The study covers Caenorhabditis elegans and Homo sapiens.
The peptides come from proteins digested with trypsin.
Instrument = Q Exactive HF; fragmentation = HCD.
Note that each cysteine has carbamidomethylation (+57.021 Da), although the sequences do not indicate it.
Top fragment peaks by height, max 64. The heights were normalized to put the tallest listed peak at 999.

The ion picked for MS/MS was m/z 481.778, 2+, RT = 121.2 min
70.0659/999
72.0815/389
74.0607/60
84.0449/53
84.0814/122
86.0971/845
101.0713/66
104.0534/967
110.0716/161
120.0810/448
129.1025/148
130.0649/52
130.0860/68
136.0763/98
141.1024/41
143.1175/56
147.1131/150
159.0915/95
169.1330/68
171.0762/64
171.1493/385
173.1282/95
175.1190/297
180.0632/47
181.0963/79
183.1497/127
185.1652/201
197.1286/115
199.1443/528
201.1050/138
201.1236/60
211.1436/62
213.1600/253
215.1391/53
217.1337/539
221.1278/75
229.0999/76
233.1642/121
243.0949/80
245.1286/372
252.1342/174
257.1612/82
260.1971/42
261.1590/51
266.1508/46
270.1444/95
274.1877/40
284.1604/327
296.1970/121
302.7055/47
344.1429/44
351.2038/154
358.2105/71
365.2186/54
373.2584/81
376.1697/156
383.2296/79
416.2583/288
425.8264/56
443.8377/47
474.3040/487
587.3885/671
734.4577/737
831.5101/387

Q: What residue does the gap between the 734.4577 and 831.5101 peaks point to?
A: It works out to 97.0524, which fits proline (P) (residue mass 97.0528).

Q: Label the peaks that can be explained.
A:
70.07 Imm-P
104.05 Imm-M
86.10 Imm-L/I
734.46 y(6)
587.39 y(5)
217.13 int. PF-28
199.14 int. VV
474.30 y(4)
120.08 Imm-F
72.08 Imm-V
831.51 y(7)
171.15 int. VV-28
245.13 int. PF
175.12 y(1)
416.26 y(7)^2
376.17 b(3)
201.11 a(2)
233.16 int. FL-28
197.13 int. LT-18
173.13 int. TV-28
257.16 y(2)-17
373.26 y(3)
229.10 b(2)
358.21 int. PFL
201.12 int. TV
74.06 Imm-T
215.14 int. LT
261.16 int. FL
274.19 y(2)

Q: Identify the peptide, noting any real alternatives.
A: MPFLTVVR
ID confidence: 99%

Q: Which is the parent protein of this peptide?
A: LRRCT domain-containing protein (lron-7, A0A4V0IJI7, Caenorhabditis elegans), residues 429 to 436.

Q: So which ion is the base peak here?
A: The identity of the m/z 70.0659 peak is Imm-P: the immonium ion of proline.

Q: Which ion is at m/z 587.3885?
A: The identity of the m/z 587.3885 peak is y(5): the last 5 residues (LTVVR), charge 1+.